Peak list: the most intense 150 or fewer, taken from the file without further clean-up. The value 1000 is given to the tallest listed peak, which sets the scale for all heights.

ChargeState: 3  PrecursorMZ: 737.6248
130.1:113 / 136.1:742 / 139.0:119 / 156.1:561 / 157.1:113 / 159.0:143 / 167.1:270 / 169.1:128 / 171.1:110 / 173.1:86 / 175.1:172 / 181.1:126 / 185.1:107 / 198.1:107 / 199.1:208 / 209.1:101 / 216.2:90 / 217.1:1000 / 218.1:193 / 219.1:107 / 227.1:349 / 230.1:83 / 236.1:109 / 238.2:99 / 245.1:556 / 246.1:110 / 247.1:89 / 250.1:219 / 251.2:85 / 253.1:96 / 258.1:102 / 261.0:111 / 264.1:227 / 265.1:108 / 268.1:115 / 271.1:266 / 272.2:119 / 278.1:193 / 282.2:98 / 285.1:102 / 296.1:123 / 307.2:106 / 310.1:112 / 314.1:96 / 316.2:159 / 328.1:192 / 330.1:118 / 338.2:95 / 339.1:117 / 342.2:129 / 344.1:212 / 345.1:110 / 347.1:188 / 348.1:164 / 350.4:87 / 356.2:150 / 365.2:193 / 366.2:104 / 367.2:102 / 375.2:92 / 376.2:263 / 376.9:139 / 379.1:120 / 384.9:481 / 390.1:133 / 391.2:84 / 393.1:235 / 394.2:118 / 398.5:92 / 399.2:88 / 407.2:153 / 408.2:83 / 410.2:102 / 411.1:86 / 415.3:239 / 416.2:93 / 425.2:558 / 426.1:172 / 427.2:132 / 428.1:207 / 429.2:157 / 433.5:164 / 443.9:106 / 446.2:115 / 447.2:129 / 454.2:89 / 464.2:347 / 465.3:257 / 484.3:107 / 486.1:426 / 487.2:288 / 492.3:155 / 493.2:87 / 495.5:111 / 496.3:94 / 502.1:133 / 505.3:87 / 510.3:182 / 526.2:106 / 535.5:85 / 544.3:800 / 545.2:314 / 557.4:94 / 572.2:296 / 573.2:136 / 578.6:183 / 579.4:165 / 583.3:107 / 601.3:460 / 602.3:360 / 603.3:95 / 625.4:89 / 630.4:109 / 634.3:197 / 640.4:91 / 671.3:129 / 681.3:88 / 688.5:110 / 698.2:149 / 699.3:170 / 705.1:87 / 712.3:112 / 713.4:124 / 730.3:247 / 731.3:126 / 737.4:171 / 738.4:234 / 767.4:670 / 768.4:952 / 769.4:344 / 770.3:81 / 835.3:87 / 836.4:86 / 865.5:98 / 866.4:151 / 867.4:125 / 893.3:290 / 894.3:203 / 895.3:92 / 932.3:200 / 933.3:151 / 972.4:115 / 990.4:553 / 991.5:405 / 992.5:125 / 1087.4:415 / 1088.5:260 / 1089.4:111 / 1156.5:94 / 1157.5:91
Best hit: (pyro)-QSEPFVASQS(ph)PPYEDGSADH (prob. 85%) / (pyro)-QSEPFVAS(ph)QSPPYEDGSADH (prob. 15%)
Modified residues: cyclisation to pyroglutamate on the N-terminus and phosphorylation on S10 | Molecular formula: C92H128N23O39P | Precursor error: +2.2 ppm | Explained intensity: 29% | Species: Mus musculus
Annotated peaks under the best match: y1+ = 156.1, y2+ = 271.1, y3+ = 342.2, y4+ = 429.2, y5+ = 486.1, y6+ = 601.3, y7+ = 730.3, y8+ = 893.3, y9+ = 990.4, y10+ = 1087.4, y10++ = 544.3, b2+ = 199.1, b3+ = 328.1, b4+ = 425.2, b5+ = 572.2, b6+ = 671.3, y2-H2O+ = 253.1, y9-H2O+ = 972.4, b3-H2O+ = 310.1, Y immonium = 136.1, b4+ 13C = 426.1, b5+ 13C = 573.2, y7+ 13C = 731.3, y8+ 13C = 894.3, y9+ 13C = 991.5, y10+ 13C = 1088.5

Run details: Taxon: Mus musculus. MS/MS acquired on Orbitrap Fusion Lumos. Fragments were measured at unit resolution, so match them within 0.5 m/z.